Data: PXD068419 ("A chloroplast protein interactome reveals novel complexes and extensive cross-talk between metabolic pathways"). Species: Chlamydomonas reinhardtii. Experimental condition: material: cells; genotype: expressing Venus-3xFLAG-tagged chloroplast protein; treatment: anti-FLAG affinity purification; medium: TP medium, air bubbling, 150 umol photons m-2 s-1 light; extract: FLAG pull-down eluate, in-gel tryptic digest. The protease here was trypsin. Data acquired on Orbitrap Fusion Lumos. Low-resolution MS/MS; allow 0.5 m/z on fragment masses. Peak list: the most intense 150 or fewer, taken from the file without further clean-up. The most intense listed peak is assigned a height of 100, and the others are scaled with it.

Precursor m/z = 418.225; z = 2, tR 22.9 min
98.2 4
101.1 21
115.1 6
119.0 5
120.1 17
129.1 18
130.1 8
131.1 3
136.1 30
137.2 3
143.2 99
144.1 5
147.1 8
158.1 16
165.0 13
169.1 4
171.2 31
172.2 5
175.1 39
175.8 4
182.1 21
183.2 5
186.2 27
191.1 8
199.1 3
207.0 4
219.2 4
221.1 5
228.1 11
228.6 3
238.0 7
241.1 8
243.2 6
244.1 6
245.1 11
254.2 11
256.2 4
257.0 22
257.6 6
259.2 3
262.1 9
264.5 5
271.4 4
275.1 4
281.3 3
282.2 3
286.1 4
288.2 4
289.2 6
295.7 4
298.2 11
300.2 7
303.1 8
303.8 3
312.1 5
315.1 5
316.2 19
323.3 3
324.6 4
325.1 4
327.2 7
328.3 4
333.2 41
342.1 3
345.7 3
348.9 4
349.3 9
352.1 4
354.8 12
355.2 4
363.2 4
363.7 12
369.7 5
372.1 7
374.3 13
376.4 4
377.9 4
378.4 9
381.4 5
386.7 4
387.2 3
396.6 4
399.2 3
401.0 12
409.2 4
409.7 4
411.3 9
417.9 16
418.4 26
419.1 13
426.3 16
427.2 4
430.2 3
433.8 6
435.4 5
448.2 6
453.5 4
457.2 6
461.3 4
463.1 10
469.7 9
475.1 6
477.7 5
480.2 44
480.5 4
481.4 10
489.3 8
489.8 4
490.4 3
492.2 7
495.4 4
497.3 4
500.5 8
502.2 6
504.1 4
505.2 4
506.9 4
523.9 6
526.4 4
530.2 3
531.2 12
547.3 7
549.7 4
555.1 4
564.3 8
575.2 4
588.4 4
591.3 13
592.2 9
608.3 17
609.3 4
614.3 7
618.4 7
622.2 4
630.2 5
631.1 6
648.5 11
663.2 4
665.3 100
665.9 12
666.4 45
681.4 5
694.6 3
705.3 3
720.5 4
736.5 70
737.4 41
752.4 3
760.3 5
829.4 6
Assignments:
175.1 y(1)+
262.1 y(2)+
333.2 y(3)+
480.2 y(4)+
608.3 y(5)+
665.3 y(6)+
736.5 y(7)+
171.2 b(2)+
228.1 b(3)+
158.1 y(1)-NH3+
245.1 y(2)-NH3+
316.2 y(3)-NH3+
143.2 a(2)+
120.1 F immonium
609.3 y(5)+ isotope
737.4 y(7)+ isotope
Shortlist:
* VAGQFASR 0.99
Formula: C36H58N12O11; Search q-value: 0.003; Protein's organism: Chlamydomonas reinhardtii; Precursor neutral mass: 834.435 Da; Order not shown by the fragments: none